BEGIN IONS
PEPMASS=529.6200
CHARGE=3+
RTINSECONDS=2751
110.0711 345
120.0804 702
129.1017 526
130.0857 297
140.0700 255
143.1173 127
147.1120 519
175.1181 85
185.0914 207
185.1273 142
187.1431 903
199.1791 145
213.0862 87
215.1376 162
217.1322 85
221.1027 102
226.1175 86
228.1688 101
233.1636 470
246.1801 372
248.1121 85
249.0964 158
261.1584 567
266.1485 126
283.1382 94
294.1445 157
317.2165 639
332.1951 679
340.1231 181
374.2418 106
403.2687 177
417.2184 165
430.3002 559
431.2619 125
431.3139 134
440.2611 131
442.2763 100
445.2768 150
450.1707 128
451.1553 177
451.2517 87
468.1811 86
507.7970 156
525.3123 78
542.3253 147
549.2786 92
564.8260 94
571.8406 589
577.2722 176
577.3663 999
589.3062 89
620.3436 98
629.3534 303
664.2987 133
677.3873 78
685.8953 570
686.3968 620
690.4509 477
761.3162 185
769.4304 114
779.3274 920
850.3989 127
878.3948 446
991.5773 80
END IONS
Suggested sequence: ETVQHSDVLFLAVK via the M+1 peak
Posterior probability: 0.90
Modifications: none; Formula: C72H116N18O22; Calculated monoisotopic mass: 1584.8512 Da; Matched intensity: 58%; Cleavages seen: 8 of 13; From protein: Pyrroline-5-carboxylate reductase 1, mitochondrial (PYCR1, P32322); Species: Homo sapiens; Precursor neutral mass: 1585.838 Da (M+1 peak); Residues whose order the peaks leave open: E1-Q4, S6-V8
Annotated peaks: {"110.0711": "immonium H", "120.0804": "immonium F", "129.1017": "y1-H2O", "130.0857": "y1-NH3", "147.1120": "y1", "185.1273": "int. LA", "213.0862": "b2-H2O", "228.1688": "y2-H2O", "233.1636": "int. LF-CO", "246.1801": "y2", "261.1584": "int. LF", "317.2165": "y3", "332.1951": "int. FLA", "340.1231": "int. HSD", "374.2418": "int. LFL", "430.3002": "y4", "431.2619": "int. FLAV", "445.2768": "int. LFLA", "468.1811": "int. QHSD", "564.8260": "y10++", "577.2722": "b5-H2O", "577.3663": "y5", "664.2987": "b6-H2O", "690.4509": "y6", "779.3274": "b7-H2O", "878.3948": "b8-H2O", "991.5773": "y9"}

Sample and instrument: The origin of the sample is Homo sapiens. Digested with trypsin. Precursor fragmentation: HCD.